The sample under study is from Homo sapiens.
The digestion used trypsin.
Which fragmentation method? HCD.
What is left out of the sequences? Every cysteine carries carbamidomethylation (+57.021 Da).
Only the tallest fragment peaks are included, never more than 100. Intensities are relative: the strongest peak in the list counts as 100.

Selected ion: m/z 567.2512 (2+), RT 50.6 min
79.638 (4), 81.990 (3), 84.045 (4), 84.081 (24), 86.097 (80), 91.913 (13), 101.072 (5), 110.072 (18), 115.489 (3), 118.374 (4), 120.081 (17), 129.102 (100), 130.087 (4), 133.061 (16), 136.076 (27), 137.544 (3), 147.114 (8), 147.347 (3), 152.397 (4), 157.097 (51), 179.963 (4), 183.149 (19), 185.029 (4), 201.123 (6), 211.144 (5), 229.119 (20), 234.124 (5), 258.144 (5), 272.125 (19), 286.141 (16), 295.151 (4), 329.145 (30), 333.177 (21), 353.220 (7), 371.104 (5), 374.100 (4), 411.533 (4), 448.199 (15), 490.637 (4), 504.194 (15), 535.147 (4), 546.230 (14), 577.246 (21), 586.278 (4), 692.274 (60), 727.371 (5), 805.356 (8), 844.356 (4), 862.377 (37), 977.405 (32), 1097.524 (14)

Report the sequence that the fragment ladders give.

Neutral mass 1132.488 Da (precursor m/z 567.2512, 2+).

Reading from the C-terminal end, the y series starts at water plus a proton (19.018):
y1 147.114: +128.096 = K
y? 333.177: +186.063 = tentatively W, or A + D, or E + G, order unknown
y? 448.199: +115.022 = D
y? 577.246: +129.047 = E
y? 692.274: +115.028 = D
y? 805.356: +113.082 = L/I
y? 862.377: +57.021 = G
y? 977.405: +115.028 = D
What is left from the last y ion to MH+: 156.09 = tentatively R, or G + V, order unknown

b ions read from the N-terminal end; the starting point is a proton (1.007):
b? 157.097: +156.090 = tentatively R, or G + V, order unknown
b? 272.125: +115.028 = D
b? 329.145: +57.020 = G

That gives {156.090}DGLDED{186.063}K; these steps do not settle the rest. I and L are not distinguished.

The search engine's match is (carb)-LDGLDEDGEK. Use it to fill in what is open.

- (carb)-L: calculated 156.090, observed 156.090
- GE: calculated 186.064, observed 186.063
Calculated mass 1132.488 Da; observed 1132.488 Da.

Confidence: near certain, 99%
Fragment assignments: immonium E-H2O at 84.05, immonium K-NH3 at 84.08, immonium L/I at 86.10, a1 at 129.10, y1-NH3 at 130.09, y1 at 147.11, b1 at 157.10, int LD-CO at 201.12, int LD at 229.12, y2-H2O at 258.14, b2 at 272.13, int DGL at 286.14, b3 at 329.15, y3 at 333.18, y4 at 448.20, y5 at 577.25, y6 at 692.27, y7 at 805.36, y8 at 862.38, y9 at 977.41